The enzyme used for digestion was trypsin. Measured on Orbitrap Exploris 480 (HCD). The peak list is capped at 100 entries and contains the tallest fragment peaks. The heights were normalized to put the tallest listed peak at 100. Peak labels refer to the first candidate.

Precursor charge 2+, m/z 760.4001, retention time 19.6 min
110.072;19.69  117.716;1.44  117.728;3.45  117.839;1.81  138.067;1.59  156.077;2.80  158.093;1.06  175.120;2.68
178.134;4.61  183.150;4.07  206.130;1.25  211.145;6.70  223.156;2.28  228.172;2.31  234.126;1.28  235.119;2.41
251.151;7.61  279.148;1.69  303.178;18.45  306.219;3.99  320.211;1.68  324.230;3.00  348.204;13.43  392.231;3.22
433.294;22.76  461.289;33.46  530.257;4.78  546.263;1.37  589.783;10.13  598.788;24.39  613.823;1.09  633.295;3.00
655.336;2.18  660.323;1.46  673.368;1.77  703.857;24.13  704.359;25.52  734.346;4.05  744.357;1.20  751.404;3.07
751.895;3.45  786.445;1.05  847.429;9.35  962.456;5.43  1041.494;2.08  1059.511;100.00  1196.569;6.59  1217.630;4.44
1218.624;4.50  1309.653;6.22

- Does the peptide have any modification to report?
  No, none.

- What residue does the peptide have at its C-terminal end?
  Residue: arginine (R).

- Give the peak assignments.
  y1	175.120
y3	303.178
y6	546.263
y7	633.295
y8	734.346
y9	847.429
y10	962.456
y11	1059.511
y11^2	530.257
y12	1196.569
y12^2	598.788
y13	1309.653
y13^2	655.336
y14^2	703.857
b2	211.145
b3	324.230
b4	461.289
b6	673.368
b12	1217.630
y1-NH3	158.093
y11-H2O	1041.494
y12-H2O^2	589.783
b3-H2O	306.219
a2	183.150
a4	433.294
LH-CO internal	223.156
HP internal	235.119
LH internal	251.151
PLH internal	348.204
imm(H)	110.072
y14^2 13C	704.359
b12 13C	1218.624

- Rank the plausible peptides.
  IPLHPDLTSAGDAGR (very high, 99%)

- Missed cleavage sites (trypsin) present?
  No, none.

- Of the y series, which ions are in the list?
  y1, y3, y6, y7, y8, y9, y10, y11, y12, y13 and y14.

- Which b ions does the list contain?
  b2, b3, b4, b6 and b12.

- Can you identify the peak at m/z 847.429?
  The ion at m/z 847.429 is y9, corresponding to the last 9 residues (LTSAGDAGR), charge 1+.